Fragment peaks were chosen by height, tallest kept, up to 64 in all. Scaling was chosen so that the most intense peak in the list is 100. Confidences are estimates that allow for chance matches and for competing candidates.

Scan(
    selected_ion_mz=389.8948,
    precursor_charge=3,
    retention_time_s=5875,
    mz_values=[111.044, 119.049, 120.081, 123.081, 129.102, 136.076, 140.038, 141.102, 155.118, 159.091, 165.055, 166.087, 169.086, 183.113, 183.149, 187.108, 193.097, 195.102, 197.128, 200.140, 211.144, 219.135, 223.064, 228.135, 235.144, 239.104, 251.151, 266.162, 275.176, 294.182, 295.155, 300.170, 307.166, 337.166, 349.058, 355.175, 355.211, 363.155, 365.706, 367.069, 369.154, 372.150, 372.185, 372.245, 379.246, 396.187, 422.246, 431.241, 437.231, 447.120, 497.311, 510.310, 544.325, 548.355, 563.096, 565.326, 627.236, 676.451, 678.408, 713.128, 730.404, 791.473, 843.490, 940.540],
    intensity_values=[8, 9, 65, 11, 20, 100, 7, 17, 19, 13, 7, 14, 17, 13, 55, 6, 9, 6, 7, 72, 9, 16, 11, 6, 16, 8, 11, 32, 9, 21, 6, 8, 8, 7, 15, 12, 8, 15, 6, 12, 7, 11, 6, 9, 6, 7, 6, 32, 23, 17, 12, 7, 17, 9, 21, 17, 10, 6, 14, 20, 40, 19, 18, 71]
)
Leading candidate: NLPLWLHKF
Confidence in the match: 99%
Chemical formula: C59H86N14O11
Precursor error: +2.2 ppm
Bond coverage: 7 of 8
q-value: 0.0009
Organism: Homo sapiens
Order taken from the database: N1-L2
Peaks accounted for: 166.087 is y1 | 294.182 is y2 | 431.241 is y3 | 544.325 is y4 | 730.404 is y5 | 365.706 is y5++ | 843.490 is y6 | 422.246 is y6++ | 940.540 is y7 | 228.135 is b2 | 200.140 is a2 | 379.246 is LHK internal | 437.231 is WLH internal | 510.310 is LPLW internal | 565.326 is WLHK internal | 120.081 is imm(F) | 159.091 is imm(W)

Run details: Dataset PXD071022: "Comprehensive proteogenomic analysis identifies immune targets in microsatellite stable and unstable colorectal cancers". organism=Homo sapiens. Conditions of this sample: material: primary tumor tissue (large intestine); clinical group: colorectal adenocarcinoma; extract: HLA class I peptides (W6/32 immunoprecipitation). Was there a digestion step? No, the peptides were measured without protease treatment. The instrument was Orbitrap Ascend.